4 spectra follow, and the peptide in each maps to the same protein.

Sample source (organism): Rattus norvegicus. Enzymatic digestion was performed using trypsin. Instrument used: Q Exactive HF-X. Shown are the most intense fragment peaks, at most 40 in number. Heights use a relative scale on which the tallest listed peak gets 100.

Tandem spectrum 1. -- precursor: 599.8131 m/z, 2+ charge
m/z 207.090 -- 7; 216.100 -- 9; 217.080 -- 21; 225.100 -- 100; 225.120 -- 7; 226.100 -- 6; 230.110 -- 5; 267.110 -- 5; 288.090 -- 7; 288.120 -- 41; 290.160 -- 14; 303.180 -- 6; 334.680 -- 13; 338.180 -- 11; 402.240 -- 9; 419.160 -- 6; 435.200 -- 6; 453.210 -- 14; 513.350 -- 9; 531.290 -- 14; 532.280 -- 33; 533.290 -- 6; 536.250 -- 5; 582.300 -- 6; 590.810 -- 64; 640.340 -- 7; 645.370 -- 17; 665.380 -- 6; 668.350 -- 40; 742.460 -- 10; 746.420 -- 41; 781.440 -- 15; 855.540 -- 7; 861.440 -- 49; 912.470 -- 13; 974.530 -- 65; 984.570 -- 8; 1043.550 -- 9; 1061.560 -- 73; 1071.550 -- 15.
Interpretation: HSIDTLGSAAAR
Probability: 99%
Interpreted peaks:
* 207.090 = b(2)-H2O
* 216.100 = int GSA
* 225.100 = b(2)
* 338.180 = b(3)
* 435.200 = b(4)-H2O
* 453.210 = b(4)
* 531.290 = y(11)++
* 532.280 = y(6)
* 536.250 = b(5)-H2O
* 590.810 = prec-H2O++
* 645.370 = y(7)
* 746.420 = y(8)
* 861.440 = y(9)
* 974.530 = y(10)
* 1043.550 = y(11)-H2O
* 1061.560 = y(11)

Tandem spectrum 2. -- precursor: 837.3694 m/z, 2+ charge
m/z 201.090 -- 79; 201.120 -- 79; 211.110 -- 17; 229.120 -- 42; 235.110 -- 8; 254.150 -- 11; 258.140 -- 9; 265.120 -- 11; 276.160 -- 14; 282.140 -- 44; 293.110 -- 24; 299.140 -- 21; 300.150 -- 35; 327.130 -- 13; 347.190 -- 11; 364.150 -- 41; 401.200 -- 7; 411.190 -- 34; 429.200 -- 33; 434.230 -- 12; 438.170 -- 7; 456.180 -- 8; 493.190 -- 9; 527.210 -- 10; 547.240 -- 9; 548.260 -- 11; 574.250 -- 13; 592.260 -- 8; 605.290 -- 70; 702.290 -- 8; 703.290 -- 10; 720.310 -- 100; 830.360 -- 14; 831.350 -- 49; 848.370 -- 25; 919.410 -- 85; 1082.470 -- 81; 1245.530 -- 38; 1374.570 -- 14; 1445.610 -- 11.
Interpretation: EVAEYYAQN(+0.98)GNSAEK
Probability: 99%
Interpreted peaks:
* 201.120 = a(2)
* 211.110 = b(2)-H2O
* 229.120 = b(2)
* 258.140 = y(2)-H2O
* 276.160 = y(2)
* 282.140 = b(3)-H2O
* 293.110 = int EY
* 299.140 = int YY-CO
* 300.150 = b(3)
* 327.130 = int YY
* 347.190 = y(3)
* 364.150 = int AEY
* 401.200 = a(4)
* 411.190 = b(4)-H2O
* 429.200 = b(4)
* 434.230 = y(4)
* 527.210 = int AEYY
* 548.260 = y(5)
* 574.250 = b(5)-H2O
* 592.260 = b(5)
* 605.290 = y(6)
* 703.290 = y(7)-NH3
* 720.310 = y(7)
* 830.360 = y(8)-H2O
* 831.350 = y(8)-NH3
* 848.370 = y(8)
* 919.410 = y(9)
* 1082.470 = y(10)
* 1245.530 = y(11)
* 1374.570 = y(12)
* 1445.610 = y(13)

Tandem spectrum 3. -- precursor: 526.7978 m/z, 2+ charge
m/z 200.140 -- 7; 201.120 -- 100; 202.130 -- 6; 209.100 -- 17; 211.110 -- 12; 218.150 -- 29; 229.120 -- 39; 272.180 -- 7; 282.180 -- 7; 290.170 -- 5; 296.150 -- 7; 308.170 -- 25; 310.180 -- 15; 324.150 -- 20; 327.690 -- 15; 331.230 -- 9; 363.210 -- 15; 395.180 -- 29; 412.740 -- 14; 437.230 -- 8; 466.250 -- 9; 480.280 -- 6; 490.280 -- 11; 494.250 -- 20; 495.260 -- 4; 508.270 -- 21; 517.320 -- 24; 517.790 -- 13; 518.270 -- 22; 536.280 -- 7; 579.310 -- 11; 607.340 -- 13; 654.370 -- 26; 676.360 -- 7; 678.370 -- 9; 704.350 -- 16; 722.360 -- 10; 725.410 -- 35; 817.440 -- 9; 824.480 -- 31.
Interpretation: EVVAHWIAK
Probability: 99%
Interpreted peaks:
* 200.140 = y(2)-H2O
* 201.120 = a(2)
* 211.110 = b(2)-H2O
* 218.150 = y(2)
* 229.120 = b(2)
* 308.170 = int VAH
* 310.180 = b(3)-H2O
* 327.690 = y(5)++
* 331.230 = y(3)
* 363.210 = y(6)++
* 395.180 = int AHW
* 412.740 = y(7)++
* 437.230 = int HWI
* 494.250 = int VAHW
* 508.270 = int AHWI
* 517.320 = y(4)
* 517.790 = prec-H2O++
* 518.270 = b(5)-H2O
* 536.280 = b(5)
* 654.370 = y(5)
* 704.350 = b(6)-H2O
* 722.360 = b(6)
* 725.410 = y(6)
* 817.440 = b(7)-H2O
* 824.480 = y(7)

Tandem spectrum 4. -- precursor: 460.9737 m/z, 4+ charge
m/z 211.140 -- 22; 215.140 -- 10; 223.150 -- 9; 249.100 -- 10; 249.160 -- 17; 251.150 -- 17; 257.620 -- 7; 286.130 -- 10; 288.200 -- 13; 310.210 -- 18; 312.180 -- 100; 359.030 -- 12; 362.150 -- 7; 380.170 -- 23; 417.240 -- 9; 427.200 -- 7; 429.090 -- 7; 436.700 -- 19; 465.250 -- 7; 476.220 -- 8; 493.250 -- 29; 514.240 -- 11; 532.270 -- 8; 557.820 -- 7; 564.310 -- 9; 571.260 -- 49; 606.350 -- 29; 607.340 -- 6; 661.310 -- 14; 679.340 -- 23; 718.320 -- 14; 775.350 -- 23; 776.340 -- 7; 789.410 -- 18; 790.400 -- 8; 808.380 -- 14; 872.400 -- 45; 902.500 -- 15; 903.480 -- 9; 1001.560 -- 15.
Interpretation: EAYLNQHLPGFGSDHR
Probability: 99%
Interpreted peaks:
* 251.150 = int HL
* 257.620 = y(4)++
* 286.130 = y(5)++
* 312.180 = y(2)
* 380.170 = int NQH
* 427.200 = y(3)
* 436.700 = y(8)++
* 493.250 = y(9)++
* 514.240 = y(4)
* 571.260 = y(5)
* 718.320 = y(6)
* 775.350 = y(7)
* 872.400 = y(8)

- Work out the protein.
  Acyl-CoA dehydrogenase family member 11 (Acad11, B3DMA2).

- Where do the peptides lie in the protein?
  EAYLNQHLPGFGSDHR (24-39), EVAEYYAQNGNSAEK (399-413), EVVAHWIAK (667-675), HSIDTLGSAAAR (692-703).

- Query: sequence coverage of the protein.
  7% of the sequence (52 out of 779 residues).